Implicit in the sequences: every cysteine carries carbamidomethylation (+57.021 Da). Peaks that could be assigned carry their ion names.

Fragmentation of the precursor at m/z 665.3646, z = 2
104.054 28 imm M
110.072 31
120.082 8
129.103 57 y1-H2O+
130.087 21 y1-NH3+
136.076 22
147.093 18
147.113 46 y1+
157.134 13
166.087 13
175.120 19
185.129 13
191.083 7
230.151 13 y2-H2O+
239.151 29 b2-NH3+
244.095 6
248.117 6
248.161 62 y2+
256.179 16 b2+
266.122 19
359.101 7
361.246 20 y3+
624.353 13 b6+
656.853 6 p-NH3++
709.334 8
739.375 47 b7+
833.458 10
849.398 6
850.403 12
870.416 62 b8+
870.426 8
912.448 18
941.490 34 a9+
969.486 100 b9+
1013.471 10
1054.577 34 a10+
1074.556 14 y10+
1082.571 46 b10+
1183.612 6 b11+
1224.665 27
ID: VRPGVDDMVITK
How sure: 99%
Competing matches: none
Modified residues: none
Formula: C57H100N16O18S
Calculated monoisotopic mass: 1328.7122 Da
Precursor mass error: +1.8 ppm
Intensity explained: 70%
Bond coverage: 7 of 11
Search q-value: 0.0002
Protein match: Cytokinin riboside 5'-monophosphate phosphoribohydrolase (fas4, A0ABY3YXU8)
Location: 70-81
Protein's organism: Streptomyces rimosus

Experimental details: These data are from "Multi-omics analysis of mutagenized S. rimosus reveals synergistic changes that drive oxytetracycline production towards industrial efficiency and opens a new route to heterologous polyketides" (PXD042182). The origin of the sample is Streptomyces rimosus subsp. rimosus. Recorded for this sample: material: cells. Digestion enzyme: trypsin. Spectrometer: Q Exactive HF. Fragment peaks have been charge-reduced to 1+ wherever their charge could be determined.